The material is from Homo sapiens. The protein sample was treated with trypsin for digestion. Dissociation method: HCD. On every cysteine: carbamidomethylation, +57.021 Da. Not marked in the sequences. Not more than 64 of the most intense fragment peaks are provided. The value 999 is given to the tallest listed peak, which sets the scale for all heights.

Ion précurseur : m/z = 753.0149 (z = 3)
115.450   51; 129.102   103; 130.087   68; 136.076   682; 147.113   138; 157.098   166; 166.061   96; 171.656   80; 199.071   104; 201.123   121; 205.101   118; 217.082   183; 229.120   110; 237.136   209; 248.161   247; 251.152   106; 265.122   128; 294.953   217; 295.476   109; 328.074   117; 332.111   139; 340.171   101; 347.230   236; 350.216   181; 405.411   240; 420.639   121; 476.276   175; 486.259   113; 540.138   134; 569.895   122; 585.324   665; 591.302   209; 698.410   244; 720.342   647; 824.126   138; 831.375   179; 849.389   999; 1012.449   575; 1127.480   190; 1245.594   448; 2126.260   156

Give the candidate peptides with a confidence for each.
KDIEVLSEDTDYEEDEVTK (secure, 99%)

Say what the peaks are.
- 129.102: y1-H2O
- 130.087: y1-NH3
- 136.076: Imm-Y
- 147.113: y1
- 199.071: int. SE-H2O
- 201.123: int. LS
- 217.082: int. SE
- 229.120: int. DI
- 248.161: y2
- 332.111: int. SED
- 347.230: y3
- 476.276: y4
- 486.259: b4
- 585.324: b5
- 591.302: y5
- 698.410: b6
- 720.342: y6
- 831.375: y7-H2O
- 849.389: y7
- 1012.449: y8
- 1127.480: y9
- 1245.594: b11

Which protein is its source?
AT-rich interactive domain-containing protein 4B (ARID4B, Q4LE39), residues 784 to 802.

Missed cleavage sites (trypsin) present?
1 left uncut: after K1.

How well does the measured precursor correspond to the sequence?
theoretical_mz=753.0129; error=+2.6 ppm.

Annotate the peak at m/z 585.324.
That's b5 at m/z 585.324, in other words the first 5 residues (KDIEV), charge 1+.